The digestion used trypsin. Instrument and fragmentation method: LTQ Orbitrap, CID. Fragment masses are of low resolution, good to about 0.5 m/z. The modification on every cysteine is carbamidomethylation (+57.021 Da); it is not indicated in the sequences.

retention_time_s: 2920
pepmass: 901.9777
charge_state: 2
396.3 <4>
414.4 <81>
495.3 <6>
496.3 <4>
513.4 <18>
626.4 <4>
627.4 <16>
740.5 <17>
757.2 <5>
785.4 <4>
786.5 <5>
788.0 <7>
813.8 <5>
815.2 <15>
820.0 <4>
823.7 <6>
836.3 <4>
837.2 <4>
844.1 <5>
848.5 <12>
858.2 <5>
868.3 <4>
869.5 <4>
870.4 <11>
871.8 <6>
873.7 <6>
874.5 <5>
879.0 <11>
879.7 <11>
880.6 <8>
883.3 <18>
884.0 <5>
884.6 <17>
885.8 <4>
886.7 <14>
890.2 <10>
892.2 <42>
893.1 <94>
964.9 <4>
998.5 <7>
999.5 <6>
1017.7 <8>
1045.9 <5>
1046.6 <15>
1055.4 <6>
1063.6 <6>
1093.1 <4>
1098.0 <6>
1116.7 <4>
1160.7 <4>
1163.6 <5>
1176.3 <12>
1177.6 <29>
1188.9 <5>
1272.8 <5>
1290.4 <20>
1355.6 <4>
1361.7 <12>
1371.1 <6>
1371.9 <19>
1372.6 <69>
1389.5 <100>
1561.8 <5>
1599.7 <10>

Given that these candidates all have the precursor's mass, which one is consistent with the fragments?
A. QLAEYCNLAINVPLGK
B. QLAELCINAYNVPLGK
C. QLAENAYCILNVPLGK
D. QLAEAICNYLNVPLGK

D fits best.

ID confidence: 99%
Matched peaks: 1389.5: b12, 893.1: prec-H2O 2+, 414.4: y4, 1372.6: b12-NH3, 1177.6: y10, 1290.4: b11 or y11, 513.4: y5 or b5, 883.3: b8-NH3, 740.5: y7, 627.4: y6, 1361.7: y12, 1176.3: b10, 1599.7: b14, 1017.7: y9, 1063.6: b9, 1561.8: y14, 786.5: b7, 396.3: y4-H2O, 626.4: b6